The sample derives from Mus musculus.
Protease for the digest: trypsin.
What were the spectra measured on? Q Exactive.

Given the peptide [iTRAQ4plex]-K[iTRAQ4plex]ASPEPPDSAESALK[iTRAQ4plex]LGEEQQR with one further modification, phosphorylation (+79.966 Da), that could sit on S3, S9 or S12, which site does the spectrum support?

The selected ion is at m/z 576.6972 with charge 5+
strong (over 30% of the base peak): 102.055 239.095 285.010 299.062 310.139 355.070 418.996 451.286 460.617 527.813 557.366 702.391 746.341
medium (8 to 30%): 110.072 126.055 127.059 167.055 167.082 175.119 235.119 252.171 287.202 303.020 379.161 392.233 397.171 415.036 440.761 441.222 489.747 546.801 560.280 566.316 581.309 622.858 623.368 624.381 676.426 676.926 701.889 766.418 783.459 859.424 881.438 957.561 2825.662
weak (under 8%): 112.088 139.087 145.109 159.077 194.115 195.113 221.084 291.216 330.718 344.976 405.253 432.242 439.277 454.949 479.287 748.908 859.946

Answer: S3 ([iTRAQ4plex]-K[iTRAQ4plex]AS[Phospho]PEPPDSAESALK[iTRAQ4plex]LGEEQQR). Supporting ion data: b5++ at 441.222, b6++ at 489.747 and b5+ at 881.438. Fit: S3, not S9. b5++ at 441.222, y11++ at 701.889 and b5+ at 881.438: consistent with S3, not with S12.

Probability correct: 0.99
Peak identities: 310.139 is int PPD, 557.366 is b3-H3PO4+, 102.055 is imm E, 746.341 is y6+, 859.424 is y7+, 566.316 is y8++, 783.459 is b5-H3PO4+, 441.222 is b5++, 701.889 is y11++, 175.119 is y1+, 622.858 is y9++, 392.233 is b5-H3PO4++, 440.761 is b6-H3PO4++, 546.801 is b8-H3PO4++, 881.438 is b5+, 560.280 is y4+, 489.747 is b6++, 766.418 is y12++, 397.171 is int PPDS, 145.109 is intact tag, 112.088 is imm R-NH3